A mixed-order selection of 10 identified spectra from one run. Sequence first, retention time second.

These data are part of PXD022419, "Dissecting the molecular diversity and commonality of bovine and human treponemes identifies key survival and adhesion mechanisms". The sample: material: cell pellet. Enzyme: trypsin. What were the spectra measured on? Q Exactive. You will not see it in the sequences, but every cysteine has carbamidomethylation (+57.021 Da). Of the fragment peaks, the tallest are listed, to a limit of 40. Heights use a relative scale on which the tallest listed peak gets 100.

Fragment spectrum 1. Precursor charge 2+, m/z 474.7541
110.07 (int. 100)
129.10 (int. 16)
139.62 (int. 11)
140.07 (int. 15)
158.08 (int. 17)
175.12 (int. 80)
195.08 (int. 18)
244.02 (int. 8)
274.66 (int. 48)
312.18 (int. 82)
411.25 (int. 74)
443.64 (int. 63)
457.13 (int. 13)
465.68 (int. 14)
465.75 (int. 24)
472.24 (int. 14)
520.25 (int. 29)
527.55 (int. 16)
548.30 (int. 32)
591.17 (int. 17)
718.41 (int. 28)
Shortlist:
  ETGLHVHR, 99%
Assigned peaks:
110.07 (int. 100) [imm(H)]
129.10 (int. 16) [?]
139.62 (int. 11) [?]
140.07 (int. 15) [?]
158.08 (int. 17) [?]
175.12 (int. 80) [y(1)]
195.08 (int. 18) [?]
244.02 (int. 8) [?]
274.66 (int. 48) [y(4)(2+)]
312.18 (int. 82) [y(2)]
411.25 (int. 74) [y(3)]
443.64 (int. 63) [?]
457.13 (int. 13) [?]
465.68 (int. 14) [?]
465.75 (int. 24) [parent-18(2+)]
472.24 (int. 14) [?]
520.25 (int. 29) [b(5)-18]
527.55 (int. 16) [?]
548.30 (int. 32) [y(4)]
591.17 (int. 17) [?]
718.41 (int. 28) [y(6)]
Eluted at 18.1 min

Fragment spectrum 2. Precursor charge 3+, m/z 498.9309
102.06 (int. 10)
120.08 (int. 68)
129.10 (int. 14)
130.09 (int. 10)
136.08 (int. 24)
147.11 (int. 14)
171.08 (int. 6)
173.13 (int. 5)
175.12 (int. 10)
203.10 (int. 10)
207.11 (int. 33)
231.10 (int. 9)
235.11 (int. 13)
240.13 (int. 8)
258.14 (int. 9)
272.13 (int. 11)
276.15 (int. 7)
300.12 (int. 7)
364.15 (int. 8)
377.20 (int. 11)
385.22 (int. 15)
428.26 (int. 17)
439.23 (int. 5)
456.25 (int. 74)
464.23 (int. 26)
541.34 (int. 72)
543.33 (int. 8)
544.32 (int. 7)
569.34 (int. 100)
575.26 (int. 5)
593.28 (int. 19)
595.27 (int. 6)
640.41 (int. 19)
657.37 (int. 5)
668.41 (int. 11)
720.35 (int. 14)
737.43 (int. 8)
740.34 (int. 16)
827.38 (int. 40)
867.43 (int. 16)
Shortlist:
  RDIALVSFESTEK, 99%
Assigned peaks:
102.06 (int. 10) [imm(E)]
120.08 (int. 68) [imm(F)]
129.10 (int. 14) [y(1)-18]
130.09 (int. 10) [y(1)-17]
136.08 (int. 24) [?]
147.11 (int. 14) [y(1)]
171.08 (int. 6) [?]
173.13 (int. 5) [?]
175.12 (int. 10) [?]
203.10 (int. 10) [TE-28 internal]
207.11 (int. 33) [SF-28 internal]
231.10 (int. 9) [TE internal]
235.11 (int. 13) [SF internal]
240.13 (int. 8) [?]
258.14 (int. 9) [y(2)-18]
272.13 (int. 11) [b(2)]
276.15 (int. 7) [y(2)]
300.12 (int. 7) [?]
364.15 (int. 8) [SFE internal]
377.20 (int. 11) [y(3)]
385.22 (int. 15) [b(3)]
428.26 (int. 17) [a(4)]
439.23 (int. 5) [b(4)-17]
456.25 (int. 74) [b(4)]
464.23 (int. 26) [y(4)]
541.34 (int. 72) [a(5)]
543.33 (int. 8) [?]
544.32 (int. 7) [?]
569.34 (int. 100) [b(5)]
575.26 (int. 5) [y(5)-18]
593.28 (int. 19) [y(5)]
595.27 (int. 6) [?]
640.41 (int. 19) [?]
657.37 (int. 5) [?]
668.41 (int. 11) [?]
720.35 (int. 14) [?]
737.43 (int. 8) [b(7)-18]
740.34 (int. 16) [y(6)]
827.38 (int. 40) [y(7)]
867.43 (int. 16) [?]
Eluted at 47.1 min

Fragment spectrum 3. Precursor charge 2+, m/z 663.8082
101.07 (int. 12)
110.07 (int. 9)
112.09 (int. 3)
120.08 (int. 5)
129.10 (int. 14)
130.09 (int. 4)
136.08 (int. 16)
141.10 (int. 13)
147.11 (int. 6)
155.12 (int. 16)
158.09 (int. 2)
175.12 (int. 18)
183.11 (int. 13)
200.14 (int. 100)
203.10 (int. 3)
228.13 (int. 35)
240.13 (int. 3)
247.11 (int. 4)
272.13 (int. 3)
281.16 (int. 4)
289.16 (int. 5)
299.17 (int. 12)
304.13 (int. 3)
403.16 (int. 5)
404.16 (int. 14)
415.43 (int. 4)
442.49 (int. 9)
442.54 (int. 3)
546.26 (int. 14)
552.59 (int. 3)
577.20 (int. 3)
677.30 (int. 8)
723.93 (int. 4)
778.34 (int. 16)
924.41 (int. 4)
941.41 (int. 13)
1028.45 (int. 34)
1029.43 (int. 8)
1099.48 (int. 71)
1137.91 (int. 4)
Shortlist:
  NIASYTMGAENR, 99%
Assigned peaks:
101.07 (int. 12) [?]
110.07 (int. 9) [?]
112.09 (int. 3) [imm(R-17)]
120.08 (int. 5) [?]
129.10 (int. 14) [?]
130.09 (int. 4) [?]
136.08 (int. 16) [imm(Y)]
141.10 (int. 13) [?]
147.11 (int. 6) [?]
155.12 (int. 16) [?]
158.09 (int. 2) [y(1)-17]
175.12 (int. 18) [y(1)]
183.11 (int. 13) [?]
200.14 (int. 100) [a(2)]
203.10 (int. 3) [?]
228.13 (int. 35) [b(2)]
240.13 (int. 3) [?]
247.11 (int. 4) [?]
272.13 (int. 3) [y(2)-17]
281.16 (int. 4) [b(3)-18]
289.16 (int. 5) [y(2)]
299.17 (int. 12) [b(3)]
304.13 (int. 3) [?]
403.16 (int. 5) [?]
404.16 (int. 14) [?]
415.43 (int. 4) [?]
442.49 (int. 9) [?]
442.54 (int. 3) [?]
546.26 (int. 14) [y(5)]
552.59 (int. 3) [?]
577.20 (int. 3) [?]
677.30 (int. 8) [y(6)]
723.93 (int. 4) [?]
778.34 (int. 16) [y(7)]
924.41 (int. 4) [?]
941.41 (int. 13) [y(8)]
1028.45 (int. 34) [y(9)]
1029.43 (int. 8) [?]
1099.48 (int. 71) [y(10)]
1137.91 (int. 4) [?]
Eluted at 40.5 min

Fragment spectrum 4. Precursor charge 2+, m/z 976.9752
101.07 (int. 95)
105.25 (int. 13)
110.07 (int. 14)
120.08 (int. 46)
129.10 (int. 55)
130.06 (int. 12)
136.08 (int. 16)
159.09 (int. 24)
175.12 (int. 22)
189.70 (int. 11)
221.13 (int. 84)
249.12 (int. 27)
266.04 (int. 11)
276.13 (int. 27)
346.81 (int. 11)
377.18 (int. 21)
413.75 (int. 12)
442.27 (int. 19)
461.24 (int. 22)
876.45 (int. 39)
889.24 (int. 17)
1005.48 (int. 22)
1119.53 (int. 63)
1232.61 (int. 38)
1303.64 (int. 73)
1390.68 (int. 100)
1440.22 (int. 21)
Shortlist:
  TFQWSALNENSTLANTR, 99%
Assigned peaks:
101.07 (int. 95) [imm(Q)]
105.25 (int. 13) [?]
110.07 (int. 14) [?]
120.08 (int. 46) [imm(F)]
129.10 (int. 55) [?]
130.06 (int. 12) [?]
136.08 (int. 16) [?]
159.09 (int. 24) [imm(W)]
175.12 (int. 22) [y(1)]
189.70 (int. 11) [?]
221.13 (int. 84) [a(2)]
249.12 (int. 27) [b(2)]
266.04 (int. 11) [?]
276.13 (int. 27) [FQ internal]
346.81 (int. 11) [?]
377.18 (int. 21) [b(3)]
413.75 (int. 12) [?]
442.27 (int. 19) [?]
461.24 (int. 22) [y(4)]
876.45 (int. 39) [y(8)]
889.24 (int. 17) [?]
1005.48 (int. 22) [y(9)]
1119.53 (int. 63) [y(10)]
1232.61 (int. 38) [y(11)]
1303.64 (int. 73) [y(12)]
1390.68 (int. 100) [y(13)]
1440.22 (int. 21) [?]
Eluted at 59.3 min

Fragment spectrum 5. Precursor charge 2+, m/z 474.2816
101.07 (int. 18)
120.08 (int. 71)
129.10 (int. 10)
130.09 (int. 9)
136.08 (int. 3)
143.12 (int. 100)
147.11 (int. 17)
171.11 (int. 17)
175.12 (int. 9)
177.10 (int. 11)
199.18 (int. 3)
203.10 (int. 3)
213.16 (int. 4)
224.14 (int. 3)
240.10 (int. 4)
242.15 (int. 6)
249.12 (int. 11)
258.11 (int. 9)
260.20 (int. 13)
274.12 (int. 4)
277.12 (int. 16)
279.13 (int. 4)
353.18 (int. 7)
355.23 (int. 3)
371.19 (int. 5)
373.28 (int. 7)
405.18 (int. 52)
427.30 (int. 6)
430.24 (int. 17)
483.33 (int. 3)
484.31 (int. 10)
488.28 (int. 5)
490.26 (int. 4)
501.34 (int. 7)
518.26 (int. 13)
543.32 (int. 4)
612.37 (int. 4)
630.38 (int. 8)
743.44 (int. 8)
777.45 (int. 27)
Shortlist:
  AVFEQLLK, 99%
Assigned peaks:
101.07 (int. 18) [imm(Q)]
120.08 (int. 71) [imm(F)]
129.10 (int. 10) [y(1)-18]
130.09 (int. 9) [y(1)-17]
136.08 (int. 3) [?]
143.12 (int. 100) [a(2)]
147.11 (int. 17) [y(1)]
171.11 (int. 17) [b(2)]
175.12 (int. 9) [?]
177.10 (int. 11) [?]
199.18 (int. 3) [?]
203.10 (int. 3) [?]
213.16 (int. 4) [?]
224.14 (int. 3) [?]
240.10 (int. 4) [EQ-18 internal]
242.15 (int. 6) [QL internal]
249.12 (int. 11) [FE-28 internal]
258.11 (int. 9) [EQ internal]
260.20 (int. 13) [y(2)]
274.12 (int. 4) [?]
277.12 (int. 16) [FE internal]
279.13 (int. 4) [?]
353.18 (int. 7) [EQL-18 internal]
355.23 (int. 3) [QLL internal]
371.19 (int. 5) [EQL internal]
373.28 (int. 7) [y(3)]
405.18 (int. 52) [FEQ internal]
427.30 (int. 6) [?]
430.24 (int. 17) [?]
483.33 (int. 3) [y(4)-18]
484.31 (int. 10) [y(4)-17]
488.28 (int. 5) [?]
490.26 (int. 4) [?]
501.34 (int. 7) [y(4)]
518.26 (int. 13) [FEQL internal]
543.32 (int. 4) [?]
612.37 (int. 4) [y(5)-18]
630.38 (int. 8) [y(5)]
743.44 (int. 8) [?]
777.45 (int. 27) [y(6)]
Eluted at 55.0 min

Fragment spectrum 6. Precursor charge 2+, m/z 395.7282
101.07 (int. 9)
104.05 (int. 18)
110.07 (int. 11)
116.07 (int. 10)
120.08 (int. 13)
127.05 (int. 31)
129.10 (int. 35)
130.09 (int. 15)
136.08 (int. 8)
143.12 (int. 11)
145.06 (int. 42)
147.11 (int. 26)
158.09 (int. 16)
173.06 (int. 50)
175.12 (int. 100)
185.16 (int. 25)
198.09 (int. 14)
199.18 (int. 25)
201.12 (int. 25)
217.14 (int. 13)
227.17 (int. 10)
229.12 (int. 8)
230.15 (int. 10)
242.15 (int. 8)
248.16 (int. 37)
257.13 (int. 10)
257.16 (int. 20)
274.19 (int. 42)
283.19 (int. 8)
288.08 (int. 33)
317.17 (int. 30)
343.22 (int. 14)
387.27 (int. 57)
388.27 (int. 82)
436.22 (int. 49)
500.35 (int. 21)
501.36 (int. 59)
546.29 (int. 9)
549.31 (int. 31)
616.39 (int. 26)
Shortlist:
  AGLIGMTK, 99%
Assigned peaks:
101.07 (int. 9) [a(2)]
104.05 (int. 18) [imm(M)]
110.07 (int. 11) [?]
116.07 (int. 10) [?]
120.08 (int. 13) [?]
127.05 (int. 31) [?]
129.10 (int. 35) [y(1)-18]
130.09 (int. 15) [y(1)-17]
136.08 (int. 8) [?]
143.12 (int. 11) [?]
145.06 (int. 42) [?]
147.11 (int. 26) [y(1)]
158.09 (int. 16) [?]
173.06 (int. 50) [?]
175.12 (int. 100) [?]
185.16 (int. 25) [?]
198.09 (int. 14) [?]
199.18 (int. 25) [?]
201.12 (int. 25) [?]
217.14 (int. 13) [?]
227.17 (int. 10) [?]
229.12 (int. 8) [?]
230.15 (int. 10) [y(2)-18]
242.15 (int. 8) [b(3)]
248.16 (int. 37) [y(2)]
257.13 (int. 10) [?]
257.16 (int. 20) [?]
274.19 (int. 42) [?]
283.19 (int. 8) [?]
288.08 (int. 33) [?]
317.17 (int. 30) [?]
343.22 (int. 14) [?]
387.27 (int. 57) [?]
388.27 (int. 82) [?]
436.22 (int. 49) [y(4)]
500.35 (int. 21) [?]
501.36 (int. 59) [?]
546.29 (int. 9) [?]
549.31 (int. 31) [y(5)]
616.39 (int. 26) [?]
Eluted at 38.8 min

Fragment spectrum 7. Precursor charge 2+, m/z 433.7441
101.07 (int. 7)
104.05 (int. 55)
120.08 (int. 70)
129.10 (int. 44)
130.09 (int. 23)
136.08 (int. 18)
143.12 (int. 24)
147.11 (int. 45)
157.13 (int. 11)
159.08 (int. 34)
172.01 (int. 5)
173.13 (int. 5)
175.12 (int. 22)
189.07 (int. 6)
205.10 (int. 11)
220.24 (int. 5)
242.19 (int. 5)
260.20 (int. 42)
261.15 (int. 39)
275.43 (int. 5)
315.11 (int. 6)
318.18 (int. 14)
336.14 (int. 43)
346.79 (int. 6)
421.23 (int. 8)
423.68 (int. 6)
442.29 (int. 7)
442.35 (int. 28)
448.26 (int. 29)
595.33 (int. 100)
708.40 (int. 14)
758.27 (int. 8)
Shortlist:
  TGIFGMLK, 99%
Assigned peaks:
101.07 (int. 7) [?]
104.05 (int. 55) [imm(M)]
120.08 (int. 70) [imm(F)]
129.10 (int. 44) [y(1)-18]
130.09 (int. 23) [y(1)-17]
136.08 (int. 18) [?]
143.12 (int. 24) [?]
147.11 (int. 45) [y(1)]
157.13 (int. 11) [?]
159.08 (int. 34) [b(2)]
172.01 (int. 5) [?]
173.13 (int. 5) [?]
175.12 (int. 22) [?]
189.07 (int. 6) [GM internal]
205.10 (int. 11) [FG internal]
220.24 (int. 5) [?]
242.19 (int. 5) [y(2)-18]
260.20 (int. 42) [y(2)]
261.15 (int. 39) [?]
275.43 (int. 5) [?]
315.11 (int. 6) [?]
318.18 (int. 14) [GIF internal]
336.14 (int. 43) [FGM internal]
346.79 (int. 6) [?]
421.23 (int. 8) [?]
423.68 (int. 6) [?]
442.29 (int. 7) [?]
442.35 (int. 28) [?]
448.26 (int. 29) [y(4)]
595.33 (int. 100) [y(5)]
708.40 (int. 14) [?]
758.27 (int. 8) [?]
Eluted at 59.5 min

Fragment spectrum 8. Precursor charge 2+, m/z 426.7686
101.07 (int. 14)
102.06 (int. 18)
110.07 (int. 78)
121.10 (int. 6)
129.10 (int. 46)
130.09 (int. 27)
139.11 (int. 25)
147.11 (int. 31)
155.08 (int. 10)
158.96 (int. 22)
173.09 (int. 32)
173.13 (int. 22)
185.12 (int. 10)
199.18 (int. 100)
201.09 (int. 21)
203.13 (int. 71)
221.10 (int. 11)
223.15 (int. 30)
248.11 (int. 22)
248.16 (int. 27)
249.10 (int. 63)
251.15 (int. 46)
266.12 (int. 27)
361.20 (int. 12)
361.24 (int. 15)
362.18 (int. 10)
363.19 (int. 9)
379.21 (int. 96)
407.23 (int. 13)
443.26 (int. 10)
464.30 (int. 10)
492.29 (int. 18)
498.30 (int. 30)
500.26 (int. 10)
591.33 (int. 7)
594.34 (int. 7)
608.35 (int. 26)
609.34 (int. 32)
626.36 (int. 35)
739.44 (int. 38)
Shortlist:
  IIQHITK, 99%
Assigned peaks:
101.07 (int. 14) [imm(Q)]
102.06 (int. 18) [?]
110.07 (int. 78) [imm(H)]
121.10 (int. 6) [?]
129.10 (int. 46) [y(1)-18]
130.09 (int. 27) [y(1)-17]
139.11 (int. 25) [?]
147.11 (int. 31) [y(1)]
155.08 (int. 10) [?]
158.96 (int. 22) [?]
173.09 (int. 32) [?]
173.13 (int. 22) [?]
185.12 (int. 10) [?]
199.18 (int. 100) [a(2)]
201.09 (int. 21) [?]
203.13 (int. 71) [?]
221.10 (int. 11) [?]
223.15 (int. 30) [HI-28 internal]
248.11 (int. 22) [?]
248.16 (int. 27) [y(2)]
249.10 (int. 63) [?]
251.15 (int. 46) [HI internal]
266.12 (int. 27) [QH internal]
361.20 (int. 12) [?]
361.24 (int. 15) [y(3)]
362.18 (int. 10) [?]
363.19 (int. 9) [?]
379.21 (int. 96) [IQH internal]
407.23 (int. 13) [?]
443.26 (int. 10) [?]
464.30 (int. 10) [a(4)]
492.29 (int. 18) [b(4)]
498.30 (int. 30) [y(4)]
500.26 (int. 10) [?]
591.33 (int. 7) [?]
594.34 (int. 7) [?]
608.35 (int. 26) [y(5)-18]
609.34 (int. 32) [y(5)-17]
626.36 (int. 35) [y(5)]
739.44 (int. 38) [y(6)]
Eluted at 20.8 min

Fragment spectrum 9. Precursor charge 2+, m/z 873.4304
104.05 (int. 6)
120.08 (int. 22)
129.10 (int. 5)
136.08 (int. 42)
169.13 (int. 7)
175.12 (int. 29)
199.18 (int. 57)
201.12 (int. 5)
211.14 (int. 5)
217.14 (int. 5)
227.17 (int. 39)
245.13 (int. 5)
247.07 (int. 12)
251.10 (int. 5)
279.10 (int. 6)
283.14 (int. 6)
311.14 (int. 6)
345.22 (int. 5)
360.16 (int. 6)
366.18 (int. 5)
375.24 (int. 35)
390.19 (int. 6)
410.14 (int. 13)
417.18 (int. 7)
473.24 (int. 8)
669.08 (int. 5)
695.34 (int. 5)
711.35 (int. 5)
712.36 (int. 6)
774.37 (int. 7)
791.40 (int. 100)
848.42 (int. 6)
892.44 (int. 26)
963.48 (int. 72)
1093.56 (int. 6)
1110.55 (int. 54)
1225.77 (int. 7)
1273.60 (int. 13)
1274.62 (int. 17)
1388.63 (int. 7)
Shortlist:
  LLMDYFATPGFDTVR, 99%
Assigned peaks:
104.05 (int. 6) [imm(M)]
120.08 (int. 22) [imm(F)]
129.10 (int. 5) [?]
136.08 (int. 42) [imm(Y)]
169.13 (int. 7) [?]
175.12 (int. 29) [y(1)]
199.18 (int. 57) [a(2)]
201.12 (int. 5) [TV internal]
211.14 (int. 5) [?]
217.14 (int. 5) [LM-28 internal]
227.17 (int. 39) [b(2)]
245.13 (int. 5) [LM internal]
247.07 (int. 12) [MD internal]
251.10 (int. 5) [DY-28 internal]
279.10 (int. 6) [DY internal]
283.14 (int. 6) [YF-28 internal]
311.14 (int. 6) [YF internal]
345.22 (int. 5) [?]
360.16 (int. 6) [LMD internal]
366.18 (int. 5) [?]
375.24 (int. 35) [y(3)]
390.19 (int. 6) [?]
410.14 (int. 13) [MDY internal]
417.18 (int. 7) [PGFD internal]
473.24 (int. 8) [b(4)]
669.08 (int. 5) [?]
695.34 (int. 5) [?]
711.35 (int. 5) [?]
712.36 (int. 6) [?]
774.37 (int. 7) [y(7)-17]
791.40 (int. 100) [y(7)]
848.42 (int. 6) [?]
892.44 (int. 26) [y(8)]
963.48 (int. 72) [y(9)]
1093.56 (int. 6) [?]
1110.55 (int. 54) [y(10)]
1225.77 (int. 7) [?]
1273.60 (int. 13) [y(11)]
1274.62 (int. 17) [y(11) 13C]
1388.63 (int. 7) [y(12)]
Eluted at 75.2 min

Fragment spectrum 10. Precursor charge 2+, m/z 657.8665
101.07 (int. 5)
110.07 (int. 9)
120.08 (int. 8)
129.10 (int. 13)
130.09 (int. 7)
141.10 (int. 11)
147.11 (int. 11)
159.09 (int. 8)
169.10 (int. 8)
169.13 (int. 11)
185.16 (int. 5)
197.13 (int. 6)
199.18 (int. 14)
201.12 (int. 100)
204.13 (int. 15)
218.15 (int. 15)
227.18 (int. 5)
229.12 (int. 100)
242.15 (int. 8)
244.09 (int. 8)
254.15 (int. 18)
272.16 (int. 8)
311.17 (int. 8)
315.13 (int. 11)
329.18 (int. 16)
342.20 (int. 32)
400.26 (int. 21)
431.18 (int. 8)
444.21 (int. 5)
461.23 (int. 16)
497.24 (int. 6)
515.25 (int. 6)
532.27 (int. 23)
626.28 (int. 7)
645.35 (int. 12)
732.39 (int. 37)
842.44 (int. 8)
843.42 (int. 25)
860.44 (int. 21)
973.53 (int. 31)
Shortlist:
  DLIIQSLANEAK, 99%
Assigned peaks:
101.07 (int. 5) [imm(Q)]
110.07 (int. 9) [?]
120.08 (int. 8) [?]
129.10 (int. 13) [y(1)-18]
130.09 (int. 7) [y(1)-17]
141.10 (int. 11) [?]
147.11 (int. 11) [y(1)]
159.09 (int. 8) [?]
169.10 (int. 8) [?]
169.13 (int. 11) [?]
185.16 (int. 5) [?]
197.13 (int. 6) [?]
199.18 (int. 14) [LI-28 internal]
201.12 (int. 100) [a(2)]
204.13 (int. 15) [?]
218.15 (int. 15) [y(2)]
227.18 (int. 5) [LI internal]
229.12 (int. 100) [b(2)]
242.15 (int. 8) [IQ internal]
244.09 (int. 8) [NE internal]
254.15 (int. 18) [SLA-18 internal]
272.16 (int. 8) [SLA internal]
311.17 (int. 8) [?]
315.13 (int. 11) [ANE internal]
329.18 (int. 16) [y(3)-18]
342.20 (int. 32) [b(3)]
400.26 (int. 21) [?]
431.18 (int. 8) [?]
444.21 (int. 5) [y(4)-17]
461.23 (int. 16) [y(4)]
497.24 (int. 6) [?]
515.25 (int. 6) [y(5)-17]
532.27 (int. 23) [y(5)]
626.28 (int. 7) [?]
645.35 (int. 12) [y(6)]
732.39 (int. 37) [y(7)]
842.44 (int. 8) [y(8)-18]
843.42 (int. 25) [y(8)-17]
860.44 (int. 21) [y(8)]
973.53 (int. 31) [y(9)]
Eluted at 63.0 min